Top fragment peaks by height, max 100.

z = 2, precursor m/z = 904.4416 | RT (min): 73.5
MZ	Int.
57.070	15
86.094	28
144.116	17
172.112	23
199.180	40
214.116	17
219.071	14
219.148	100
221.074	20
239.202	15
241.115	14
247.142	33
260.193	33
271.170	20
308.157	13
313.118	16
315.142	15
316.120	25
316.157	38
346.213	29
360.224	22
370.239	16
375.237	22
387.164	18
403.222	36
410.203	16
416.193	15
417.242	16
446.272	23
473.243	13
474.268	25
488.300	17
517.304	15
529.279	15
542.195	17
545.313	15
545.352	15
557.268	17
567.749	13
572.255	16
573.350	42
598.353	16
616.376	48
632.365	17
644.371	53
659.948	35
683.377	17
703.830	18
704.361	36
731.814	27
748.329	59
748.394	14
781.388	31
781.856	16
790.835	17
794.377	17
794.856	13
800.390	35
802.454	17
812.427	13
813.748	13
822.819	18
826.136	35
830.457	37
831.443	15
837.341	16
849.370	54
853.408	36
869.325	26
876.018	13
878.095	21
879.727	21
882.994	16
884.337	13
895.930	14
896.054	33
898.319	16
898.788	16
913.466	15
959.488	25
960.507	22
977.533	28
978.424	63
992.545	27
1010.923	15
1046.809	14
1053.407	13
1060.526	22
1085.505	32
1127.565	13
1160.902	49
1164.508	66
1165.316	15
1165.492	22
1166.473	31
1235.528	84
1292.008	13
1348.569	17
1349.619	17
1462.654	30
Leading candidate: VFVGGLAWETPTDEMR
Confidence in the match: 90%
Modifications: none; Elemental formula: C81H122N20O25S; Calculated monoisotopic mass: 1806.8611 Da; Precursor mass error: +4.2 ppm; Explained intensity: 34%; Cleavages seen: 7 of 15; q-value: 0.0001; Order not fixed by the main ion series: V1-F2, G4-L6, P11-R16
Identified fragments: {"748.329": "y6", "849.370": "y7", "978.424": "y8", "1164.508": "y9", "1235.528": "y10", "1462.654": "y13", "247.142": "b2", "346.213": "b3", "573.350": "b6", "644.371": "b7", "830.457": "b8", "959.488": "b9", "1060.526": "b10", "812.427": "b8-H2O", "219.148": "a2", "616.376": "a7", "802.454": "a8", "895.930": "prec-NH3²⁺", "214.116": "int. VGG", "387.164": "int. AWE", "86.094": "imm. L/I"}

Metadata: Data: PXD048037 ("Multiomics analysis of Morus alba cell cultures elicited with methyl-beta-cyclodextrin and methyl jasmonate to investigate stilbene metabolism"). Sample origin: Morus alba. Recorded for this sample: material: suspension culture cells; extract: total protein, phenol extraction, tryptic digest. Proteins were digested with trypsin. Spectra were acquired by CID fragmentation; the instrument was 6550 iFunnel Q-TOF LC/MS.